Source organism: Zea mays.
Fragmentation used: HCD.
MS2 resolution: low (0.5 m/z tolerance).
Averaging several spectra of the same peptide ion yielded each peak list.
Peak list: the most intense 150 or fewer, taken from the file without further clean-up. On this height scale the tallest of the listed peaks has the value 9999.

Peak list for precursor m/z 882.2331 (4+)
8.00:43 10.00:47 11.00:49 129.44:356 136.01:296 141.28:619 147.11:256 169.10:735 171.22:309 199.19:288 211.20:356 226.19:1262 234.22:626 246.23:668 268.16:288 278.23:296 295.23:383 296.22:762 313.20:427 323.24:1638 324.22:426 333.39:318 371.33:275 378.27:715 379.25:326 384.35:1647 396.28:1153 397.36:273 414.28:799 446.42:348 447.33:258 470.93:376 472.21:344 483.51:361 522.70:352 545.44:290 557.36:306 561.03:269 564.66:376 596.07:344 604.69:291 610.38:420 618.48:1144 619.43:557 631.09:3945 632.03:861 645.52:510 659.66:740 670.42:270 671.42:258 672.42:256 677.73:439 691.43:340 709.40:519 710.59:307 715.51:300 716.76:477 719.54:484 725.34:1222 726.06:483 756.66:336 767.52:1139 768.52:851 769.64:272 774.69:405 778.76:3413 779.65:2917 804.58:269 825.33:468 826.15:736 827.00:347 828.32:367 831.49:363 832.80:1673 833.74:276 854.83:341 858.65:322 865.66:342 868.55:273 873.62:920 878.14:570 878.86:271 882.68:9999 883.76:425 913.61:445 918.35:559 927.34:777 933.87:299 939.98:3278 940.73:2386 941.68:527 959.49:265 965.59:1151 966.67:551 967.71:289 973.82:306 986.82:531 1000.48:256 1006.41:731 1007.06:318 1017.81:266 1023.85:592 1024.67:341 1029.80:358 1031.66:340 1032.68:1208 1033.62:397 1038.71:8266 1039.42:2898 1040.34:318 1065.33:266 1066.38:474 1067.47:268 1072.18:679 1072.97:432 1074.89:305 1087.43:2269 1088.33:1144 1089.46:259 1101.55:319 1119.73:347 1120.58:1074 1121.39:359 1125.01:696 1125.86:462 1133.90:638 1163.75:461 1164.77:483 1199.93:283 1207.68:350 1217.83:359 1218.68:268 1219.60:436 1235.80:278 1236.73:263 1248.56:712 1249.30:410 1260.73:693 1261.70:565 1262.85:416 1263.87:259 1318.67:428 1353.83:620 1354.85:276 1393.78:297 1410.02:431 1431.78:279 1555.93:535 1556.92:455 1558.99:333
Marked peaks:
ion	m/z
y2	246.23
y4	472.21
y6	670.42
y7	767.52
y7++	384.35
y8	868.55
y9	965.59
y11	1163.75
y12	1260.73
y12++	631.09
y15	1555.93
y15++	778.76
y20++	1038.71
y21++	1087.43
y21+++	725.34
y24++	1248.56
y24+++	832.80
y31+++	1072.18
b2	169.10
b3	226.19
b4	313.20
b5	414.28
b8	709.40
b11	1031.66
b14	1353.83
b18++	873.62
b4-H2O	295.23
b5-H2O	396.28
b8-H2O	691.43
y18++ or y27+++	939.98
y30-H2O+++ or y30-NH3+++	1032.68
b5-H2O isotope	397.36
b8 isotope	710.59
y9 isotope	966.67
y12 isotope	1261.70
b14 isotope	1354.85
What it could be:
  PAGSTPPTPPKPPKPPTPPKPPTPPTPTPPTPEAR | near certain
Molecular formula: C163H257N41O46
Calculated mass: 3524.9031 Da
Explained intensity: 40%
Backbone bonds with an ion: 18 of 34
Stretches of unproven order: P1-A2, P6-T8, P9-K11, P12-K14, P16-P18, P19-K20, P21-T23, P25-T26, P30-T31, P32-E33, A34-R35